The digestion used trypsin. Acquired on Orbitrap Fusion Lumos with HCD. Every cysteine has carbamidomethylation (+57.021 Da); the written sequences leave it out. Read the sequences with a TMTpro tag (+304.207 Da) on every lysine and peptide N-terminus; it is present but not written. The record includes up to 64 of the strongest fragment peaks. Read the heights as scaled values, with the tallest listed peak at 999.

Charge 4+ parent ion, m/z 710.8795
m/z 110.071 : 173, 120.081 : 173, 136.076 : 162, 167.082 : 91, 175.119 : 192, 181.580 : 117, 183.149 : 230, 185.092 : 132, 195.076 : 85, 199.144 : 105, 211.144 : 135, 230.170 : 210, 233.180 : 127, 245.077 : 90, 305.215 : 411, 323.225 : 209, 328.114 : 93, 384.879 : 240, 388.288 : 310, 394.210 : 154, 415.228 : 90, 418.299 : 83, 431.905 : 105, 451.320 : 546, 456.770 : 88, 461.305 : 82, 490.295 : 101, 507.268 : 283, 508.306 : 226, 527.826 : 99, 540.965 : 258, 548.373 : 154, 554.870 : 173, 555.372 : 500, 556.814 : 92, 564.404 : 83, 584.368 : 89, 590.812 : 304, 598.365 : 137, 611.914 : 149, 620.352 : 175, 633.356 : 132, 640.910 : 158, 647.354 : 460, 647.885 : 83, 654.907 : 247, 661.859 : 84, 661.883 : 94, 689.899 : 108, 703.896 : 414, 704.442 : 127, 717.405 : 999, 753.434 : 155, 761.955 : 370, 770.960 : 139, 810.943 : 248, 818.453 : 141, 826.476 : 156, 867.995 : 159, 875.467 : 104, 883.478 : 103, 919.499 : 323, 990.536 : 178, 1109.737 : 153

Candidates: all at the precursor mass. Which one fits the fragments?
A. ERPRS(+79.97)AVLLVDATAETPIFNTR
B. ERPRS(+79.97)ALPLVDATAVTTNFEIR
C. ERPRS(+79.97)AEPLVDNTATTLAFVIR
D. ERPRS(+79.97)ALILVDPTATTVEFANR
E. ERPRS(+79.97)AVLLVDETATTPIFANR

Option: E; peptide: ERPRS(+79.97)AVLLVDETATTPIFANR. Count of matched b and y ions: 9 for A, 1 for B, 2 for C, 2 for D and 16 for E.

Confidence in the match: 0.98
Identified fragments: 120.081 (Imm-F), 175.119 (y1), 183.149 (internal PI-CO), 211.144 (internal PI), 245.077 (internal DE), 305.215 (intact tag), 394.210 (b7(3+)), 431.905 (b8(3+)), 456.770 (b5-H3PO4(2+)), 507.268 (y4), 540.965 (b11(3+)), 590.812 (b7(2+)), 598.365 (b8-H3PO4(2+)), 620.352 (y5), 647.354 (b8(2+)), 654.907 (b9-H3PO4(2+)), 703.896 (b9(2+)), 704.442 (b10-H3PO4(2+)), 717.405 (y6), 753.434 (b10(2+)), 761.955 (b11-H3PO4(2+)), 810.943 (b11(2+)), 818.453 (y7), 875.467 (b12(2+)), 919.499 (y8), 990.536 (y9)